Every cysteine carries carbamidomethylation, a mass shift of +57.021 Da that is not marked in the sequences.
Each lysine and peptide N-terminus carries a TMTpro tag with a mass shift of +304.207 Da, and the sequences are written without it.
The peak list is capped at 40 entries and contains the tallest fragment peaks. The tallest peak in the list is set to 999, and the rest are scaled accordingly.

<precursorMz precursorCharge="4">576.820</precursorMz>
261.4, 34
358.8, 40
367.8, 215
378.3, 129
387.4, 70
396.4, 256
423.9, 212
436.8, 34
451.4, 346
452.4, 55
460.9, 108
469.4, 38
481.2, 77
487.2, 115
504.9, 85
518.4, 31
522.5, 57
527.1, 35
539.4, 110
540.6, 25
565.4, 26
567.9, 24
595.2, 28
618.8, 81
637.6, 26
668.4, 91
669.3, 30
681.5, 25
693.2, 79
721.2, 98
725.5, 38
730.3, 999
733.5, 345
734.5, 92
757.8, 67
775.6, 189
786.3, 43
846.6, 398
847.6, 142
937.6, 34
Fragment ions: 451.4 = y1 +K | 522.5 = y2 +A | 637.6 = y3 +D | 734.5 = y4 +P | 396.4 = y5++ +G | 460.9 = y6++ +E | 681.5 = y10++ | 730.3 = y11++ +P | 733.5 = b4 | 846.6 = b5 +I | 423.9 = b5++ | 693.2 = b10++ | 757.8 = b11++ +E | 565.4 = y8-H2O++ | 721.2 = y11-H2O++ | 452.4 = y1 isotope | 847.6 = b5 isotope
Leading candidate: VDVDIPDVNIEGPDAK
Conf.: fairly confident
Alternatives: VDIDVPDVNIEGPDAK - doubtful
Another sequence also explains some of the peaks.
Modified residues: only the fixed ones
Elemental formula: C89[13C]14H168N20[15N]4O34
Theoretical neutral mass: 2303.2506 Da
Protein's organism: Homo sapiens
Precursor neutral mass: 2303.251 Da
Stretches of unproven order: V1-D4, D7-I10

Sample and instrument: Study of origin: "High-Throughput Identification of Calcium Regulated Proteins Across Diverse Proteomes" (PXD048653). The material is from Homo sapiens. Sample details: strain: HEK293T; material: cell lysate, soluble fraction after heating; treatment: thermal gradient 42-62 °C (PISA). The proteins had been digested by trypsin. Recorded with CID fragmentation (instrument: Orbitrap Eclipse). Expect fragment mass errors of up to 0.5 m/z.